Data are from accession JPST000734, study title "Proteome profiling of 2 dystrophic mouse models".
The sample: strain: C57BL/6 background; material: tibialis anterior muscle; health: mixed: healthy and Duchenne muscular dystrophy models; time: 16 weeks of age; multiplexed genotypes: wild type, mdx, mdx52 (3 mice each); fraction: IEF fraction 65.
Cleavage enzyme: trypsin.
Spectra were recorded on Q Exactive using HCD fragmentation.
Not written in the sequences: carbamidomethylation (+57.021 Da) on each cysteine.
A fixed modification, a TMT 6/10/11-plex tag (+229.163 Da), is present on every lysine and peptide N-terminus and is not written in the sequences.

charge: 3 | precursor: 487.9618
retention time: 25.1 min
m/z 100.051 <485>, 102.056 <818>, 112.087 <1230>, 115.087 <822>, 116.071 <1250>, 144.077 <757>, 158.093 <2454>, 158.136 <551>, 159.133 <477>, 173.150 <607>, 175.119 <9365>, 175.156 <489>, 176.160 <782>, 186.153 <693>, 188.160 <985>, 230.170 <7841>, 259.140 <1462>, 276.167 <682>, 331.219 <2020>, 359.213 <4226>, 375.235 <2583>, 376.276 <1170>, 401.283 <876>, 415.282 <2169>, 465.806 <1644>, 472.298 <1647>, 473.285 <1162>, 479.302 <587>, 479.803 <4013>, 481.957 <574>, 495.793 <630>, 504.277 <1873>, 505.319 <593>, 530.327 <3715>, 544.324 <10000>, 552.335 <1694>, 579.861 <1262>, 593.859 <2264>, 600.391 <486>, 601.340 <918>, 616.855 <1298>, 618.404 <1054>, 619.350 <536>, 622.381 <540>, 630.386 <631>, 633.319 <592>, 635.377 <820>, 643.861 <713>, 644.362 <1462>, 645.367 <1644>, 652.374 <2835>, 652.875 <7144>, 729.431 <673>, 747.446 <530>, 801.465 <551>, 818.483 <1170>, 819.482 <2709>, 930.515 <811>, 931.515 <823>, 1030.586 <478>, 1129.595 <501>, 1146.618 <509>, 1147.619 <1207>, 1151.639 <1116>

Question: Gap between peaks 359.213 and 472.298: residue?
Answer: Between the peaks lies a gap of 113.085, matching leucine or isoleucine (L/I), for which the residue mass is 113.084.

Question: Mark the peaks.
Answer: 102.056 is immonium E; 112.087 is immonium R-NH3; 158.093 is y1-NH3; 175.119 is y1; 230.170 is cleaved tag; 259.140 is y2-NH3; 276.167 is y2; 331.219 is a1; 359.213 is b1; 375.235 is y3; 415.282 is b3^2; 472.298 is b2; 479.803 is b4^2; 481.957 is precursor-H2O^3; 495.793 is y6^2; 504.277 is y4; 544.324 is b5^2; 552.335 is y7^2; 593.859 is b6^2; 600.391 is int LKE; 633.319 is y5; 635.377 is b7-H2O^2; 729.431 is int LKEE

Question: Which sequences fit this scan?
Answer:
#1 ELKEEVTR, high

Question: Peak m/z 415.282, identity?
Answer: That's b3^2 at m/z 415.282, in other words the first 3 residues (ELK), charge 2+.

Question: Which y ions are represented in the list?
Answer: y1, y2, y3, y4, y5, y6 and y7.

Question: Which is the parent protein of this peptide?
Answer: Kinesin-like protein KIF1B (Kif1b, Q60575), residues 371 to 378.

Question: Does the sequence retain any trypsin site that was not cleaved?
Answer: Yes; the enzyme missed 1, after K3.